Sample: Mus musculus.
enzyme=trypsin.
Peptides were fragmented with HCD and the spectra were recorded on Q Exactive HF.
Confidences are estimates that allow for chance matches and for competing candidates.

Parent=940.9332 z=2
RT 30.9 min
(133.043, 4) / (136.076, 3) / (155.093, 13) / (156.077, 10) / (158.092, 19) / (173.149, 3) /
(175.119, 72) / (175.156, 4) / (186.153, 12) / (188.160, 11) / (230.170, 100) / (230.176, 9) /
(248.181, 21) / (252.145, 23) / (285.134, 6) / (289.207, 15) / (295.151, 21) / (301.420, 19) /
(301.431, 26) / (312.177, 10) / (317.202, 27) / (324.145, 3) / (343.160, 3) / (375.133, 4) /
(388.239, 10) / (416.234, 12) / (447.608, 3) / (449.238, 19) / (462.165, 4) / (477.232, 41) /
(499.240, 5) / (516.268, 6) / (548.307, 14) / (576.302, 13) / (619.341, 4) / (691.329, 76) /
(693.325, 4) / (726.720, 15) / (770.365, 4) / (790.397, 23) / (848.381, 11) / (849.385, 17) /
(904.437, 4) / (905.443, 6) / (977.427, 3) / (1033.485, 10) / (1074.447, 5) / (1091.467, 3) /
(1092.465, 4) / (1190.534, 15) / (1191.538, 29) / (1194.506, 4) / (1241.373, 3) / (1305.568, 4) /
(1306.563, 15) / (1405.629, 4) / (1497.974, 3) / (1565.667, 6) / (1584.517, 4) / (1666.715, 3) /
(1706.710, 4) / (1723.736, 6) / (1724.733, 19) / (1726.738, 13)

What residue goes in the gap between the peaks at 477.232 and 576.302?
gap=99.070; residue=valine (V); residue mass=99.068

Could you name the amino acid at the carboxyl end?
Arginine, symbol R.

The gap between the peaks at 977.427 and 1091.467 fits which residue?
Peak-to-peak difference 114.040; matches asparagine (N), residue mass 114.043.

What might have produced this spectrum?
  (+229.16)-SC(+57.02)VDVNEC(+57.02)ATGFHR	high

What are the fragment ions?
133.043 is C(cam) immonium, 158.092 is y1-NH3, 175.119 is y1, 230.170 is cleaved tag, 285.134 is internal FH, 289.207 is a1, 295.151 is y2-NH3, 312.177 is y2, 317.202 is b1, 343.160 is internal VNE, 375.133 is internal C(+57.02)VD, 449.238 is a2, 462.165 is internal EC(+57.02)AT, 477.232 is b2, 499.240 is y4-NH3, 516.268 is y4, 548.307 is a3, 576.302 is b3, 691.329 is b4, 790.397 is b5, 848.381 is y7, 904.437 is b6, 977.427 is y8, 1033.485 is b7, 1074.447 is y9-NH3, 1091.467 is y9, 1092.465 is y9 M+1, 1190.534 is y10, 1305.568 is y11

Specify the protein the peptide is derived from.
Nidogen-2 (Nid2, O88322), residues 821 to 834 (shared; other genes: 1).